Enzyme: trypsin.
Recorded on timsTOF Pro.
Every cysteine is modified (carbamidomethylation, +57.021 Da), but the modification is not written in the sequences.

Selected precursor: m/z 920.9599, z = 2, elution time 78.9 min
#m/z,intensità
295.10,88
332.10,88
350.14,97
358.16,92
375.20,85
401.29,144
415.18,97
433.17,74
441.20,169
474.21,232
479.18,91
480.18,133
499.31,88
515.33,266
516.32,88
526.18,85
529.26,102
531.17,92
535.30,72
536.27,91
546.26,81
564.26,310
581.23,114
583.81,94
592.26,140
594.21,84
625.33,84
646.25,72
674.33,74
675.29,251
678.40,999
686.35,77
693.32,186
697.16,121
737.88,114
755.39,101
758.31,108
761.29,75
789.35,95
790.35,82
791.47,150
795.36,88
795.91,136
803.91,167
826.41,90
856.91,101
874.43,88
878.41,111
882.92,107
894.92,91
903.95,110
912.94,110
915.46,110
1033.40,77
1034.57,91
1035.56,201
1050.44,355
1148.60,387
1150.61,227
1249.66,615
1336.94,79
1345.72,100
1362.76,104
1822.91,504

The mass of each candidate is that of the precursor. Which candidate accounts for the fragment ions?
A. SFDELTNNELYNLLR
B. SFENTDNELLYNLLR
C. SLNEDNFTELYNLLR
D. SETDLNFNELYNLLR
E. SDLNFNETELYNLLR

Final answer: A, SFDELTNNELYNLLR.

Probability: 0.99
Assigned peaks:
- b3, 350.14
- int. DEL, 358.16
- y3, 401.29
- b4, 479.18
- y4, 515.33
- a5, 564.26
- b5, 592.26
- y10^2, 625.33
- b6-18, 675.29
- y5, 678.40
- b6, 693.32
- y12-17^2, 737.88
- b7-18, 789.35
- y6, 791.47
- y13^2, 803.91
- b9-17, 1033.40
- y8, 1034.57
- b9, 1050.44
- y9, 1148.60
- y10, 1249.66
- y11-17, 1345.72
- y11, 1362.76